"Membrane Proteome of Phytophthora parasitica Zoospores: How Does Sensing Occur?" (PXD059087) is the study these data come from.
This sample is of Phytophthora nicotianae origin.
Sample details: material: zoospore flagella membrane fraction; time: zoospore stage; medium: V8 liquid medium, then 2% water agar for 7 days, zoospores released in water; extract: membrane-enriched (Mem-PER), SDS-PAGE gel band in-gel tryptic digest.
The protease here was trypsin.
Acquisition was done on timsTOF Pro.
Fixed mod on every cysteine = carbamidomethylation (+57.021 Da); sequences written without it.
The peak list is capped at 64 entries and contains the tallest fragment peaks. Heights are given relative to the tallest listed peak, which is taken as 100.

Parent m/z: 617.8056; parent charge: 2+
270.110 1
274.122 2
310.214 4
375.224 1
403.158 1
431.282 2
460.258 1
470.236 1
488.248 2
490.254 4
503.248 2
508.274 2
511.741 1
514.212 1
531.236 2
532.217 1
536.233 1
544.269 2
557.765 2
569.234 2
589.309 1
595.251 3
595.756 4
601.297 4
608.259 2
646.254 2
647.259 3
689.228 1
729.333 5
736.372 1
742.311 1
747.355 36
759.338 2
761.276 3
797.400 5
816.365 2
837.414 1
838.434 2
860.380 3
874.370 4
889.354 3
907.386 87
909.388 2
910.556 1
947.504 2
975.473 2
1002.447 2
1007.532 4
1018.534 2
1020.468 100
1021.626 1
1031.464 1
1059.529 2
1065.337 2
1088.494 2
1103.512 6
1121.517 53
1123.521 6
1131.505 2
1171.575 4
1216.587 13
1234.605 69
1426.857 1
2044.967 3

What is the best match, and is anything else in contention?
ITLCEQDLDK
Confidence: 0.99

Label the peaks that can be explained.
  274.122 LC internal
  310.214 b3-H2O
  375.224 y3
  460.258 a4
  470.236 b4-H2O
  488.248 b4
  490.254 y4
  729.333 y6-H2O
  747.355 y6
  860.380 b7
  907.386 y7
  1002.447 y8-H2O
  1020.468 y8
  1088.494 b9
  1103.512 y9-H2O
  1121.517 y9
  1234.605 p

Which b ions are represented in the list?
b4, b7 and b9.